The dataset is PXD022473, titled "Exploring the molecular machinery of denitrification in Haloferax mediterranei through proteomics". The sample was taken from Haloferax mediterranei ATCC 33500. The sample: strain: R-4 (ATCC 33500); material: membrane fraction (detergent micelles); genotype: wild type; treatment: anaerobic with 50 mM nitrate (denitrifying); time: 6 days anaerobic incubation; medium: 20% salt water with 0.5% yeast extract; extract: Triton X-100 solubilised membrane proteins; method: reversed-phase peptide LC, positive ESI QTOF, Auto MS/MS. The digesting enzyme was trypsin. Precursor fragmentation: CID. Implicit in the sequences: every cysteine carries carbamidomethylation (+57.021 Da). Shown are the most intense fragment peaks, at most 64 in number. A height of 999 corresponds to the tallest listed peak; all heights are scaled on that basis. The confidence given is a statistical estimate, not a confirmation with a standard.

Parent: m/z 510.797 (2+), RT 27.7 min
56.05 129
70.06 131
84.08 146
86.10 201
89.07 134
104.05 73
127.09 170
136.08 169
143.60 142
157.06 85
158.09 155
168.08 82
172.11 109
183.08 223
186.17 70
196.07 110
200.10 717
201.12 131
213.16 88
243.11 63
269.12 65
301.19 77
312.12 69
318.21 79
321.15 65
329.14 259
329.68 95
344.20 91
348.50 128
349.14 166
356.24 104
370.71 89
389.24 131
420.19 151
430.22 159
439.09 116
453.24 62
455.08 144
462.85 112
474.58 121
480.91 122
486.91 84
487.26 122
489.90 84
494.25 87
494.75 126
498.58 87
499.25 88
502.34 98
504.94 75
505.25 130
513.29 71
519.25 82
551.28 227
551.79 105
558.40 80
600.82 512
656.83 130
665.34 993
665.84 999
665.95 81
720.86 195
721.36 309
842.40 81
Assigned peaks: no assignments
Proposed peptide: no confident match
Neutral mass: 1019.579 Da